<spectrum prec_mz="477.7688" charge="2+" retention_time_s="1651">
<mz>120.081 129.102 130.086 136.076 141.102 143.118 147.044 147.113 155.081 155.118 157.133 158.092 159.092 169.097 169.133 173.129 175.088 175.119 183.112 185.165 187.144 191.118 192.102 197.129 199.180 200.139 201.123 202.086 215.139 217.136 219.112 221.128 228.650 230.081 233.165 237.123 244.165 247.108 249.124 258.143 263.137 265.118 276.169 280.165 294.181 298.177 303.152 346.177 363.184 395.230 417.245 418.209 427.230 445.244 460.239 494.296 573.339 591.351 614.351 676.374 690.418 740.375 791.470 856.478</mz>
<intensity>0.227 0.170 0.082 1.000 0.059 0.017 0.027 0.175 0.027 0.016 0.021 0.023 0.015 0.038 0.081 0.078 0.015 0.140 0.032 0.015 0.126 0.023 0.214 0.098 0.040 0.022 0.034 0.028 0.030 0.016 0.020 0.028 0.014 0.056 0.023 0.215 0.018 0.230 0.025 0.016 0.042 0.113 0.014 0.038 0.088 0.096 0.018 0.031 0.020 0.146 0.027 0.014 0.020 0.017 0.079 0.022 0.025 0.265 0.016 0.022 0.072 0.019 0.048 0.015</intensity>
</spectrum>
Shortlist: {"YTVPVTFK": 0.99}
PTMs: none
Precursor error: +0.9 ppm
Intensity explained: 72%
Neutral mass: 953.523 Da
Residues whose order the peaks leave open: none
Explained peaks: 147.113 -> y1; 294.181 -> y2; 395.230 -> y3; 494.296 -> y4; 591.351 -> y5; 690.418 -> y6; 791.470 -> y7; 265.118 -> b2; 129.102 -> y1-H2O; 130.086 -> y1-NH3; 276.169 -> y2-H2O; 573.339 -> y5-H2O; 247.108 -> b2-H2O; 346.177 -> b3-H2O; 237.123 -> a2; 169.133 -> VP-CO internal; 173.129 -> TV-CO internal; 183.112 -> TV-H2O internal; 197.129 -> VP internal; 201.123 -> TV internal; 221.128 -> TF-CO internal; 249.124 -> TF internal; 280.165 -> TVP-H2O internal; 298.177 -> TVP internal; 445.244 -> PVTF internal; 120.081 -> imm. F; 136.076 -> imm. Y

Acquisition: Peptides were produced with trypsin as the protease. Instrument: Q Exactive HF; fragmentation: HCD.